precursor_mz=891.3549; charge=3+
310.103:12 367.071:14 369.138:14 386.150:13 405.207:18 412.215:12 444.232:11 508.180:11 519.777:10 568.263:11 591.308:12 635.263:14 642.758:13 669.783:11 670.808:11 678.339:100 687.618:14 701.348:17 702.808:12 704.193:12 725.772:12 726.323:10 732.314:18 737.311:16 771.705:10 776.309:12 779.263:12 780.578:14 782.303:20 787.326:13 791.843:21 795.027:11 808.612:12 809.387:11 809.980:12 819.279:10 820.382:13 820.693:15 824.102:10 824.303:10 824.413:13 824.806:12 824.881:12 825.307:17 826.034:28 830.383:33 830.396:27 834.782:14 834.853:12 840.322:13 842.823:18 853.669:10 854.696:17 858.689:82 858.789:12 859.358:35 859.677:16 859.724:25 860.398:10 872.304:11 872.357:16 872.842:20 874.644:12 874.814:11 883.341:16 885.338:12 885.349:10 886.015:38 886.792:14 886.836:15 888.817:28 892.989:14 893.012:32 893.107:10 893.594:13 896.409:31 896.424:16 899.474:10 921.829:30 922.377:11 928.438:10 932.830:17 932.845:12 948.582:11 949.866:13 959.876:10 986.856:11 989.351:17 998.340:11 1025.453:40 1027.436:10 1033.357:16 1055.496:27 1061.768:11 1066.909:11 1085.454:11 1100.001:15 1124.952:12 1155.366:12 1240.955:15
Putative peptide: SENLKEEPQS[Phospho]S[Phospho]EEESMSSVETR
Conf.: 90%
Modified residues: phosphorylation on S10 and phosphorylation on S11
Calculated monoisotopic mass: 2671.0245 Da
Explained intensity: 33%
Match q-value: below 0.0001
Protein: Chromodomain-helicase-DNA-binding protein 9 (CHD9, Q3L8U1)
Location: 2049-2070
What each peak is:
405.21 → y3
591.31 → y5
678.34 → y6
701.35 → b6
725.77 → y12++
809.39 → y7
824.30 → b13++
824.81 → b13++ 13C
825.31 → b13++ 13C2
830.38 → b7
858.69 → p-H3PO4+++
872.84 → y15-H3PO4++
883.34 → b15-H3PO4++
885.35 → p-H2O+++
888.82 → b14++
896.41 → y8
921.83 → y15++
989.35 → b16-NH3++
1025.45 → y9
1055.50 → b9
1240.96 → b21-NH3++

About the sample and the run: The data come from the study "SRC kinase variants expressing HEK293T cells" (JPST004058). The sample was prepared from Homo sapiens. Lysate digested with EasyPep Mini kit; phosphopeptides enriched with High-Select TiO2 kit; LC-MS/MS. Conditions of this sample: strain: HEK293T; material: cell lysate; extract: TiO2 phosphopeptide enrichment; genotype: GFP only (control). Proteins were cut into peptides with trypsin.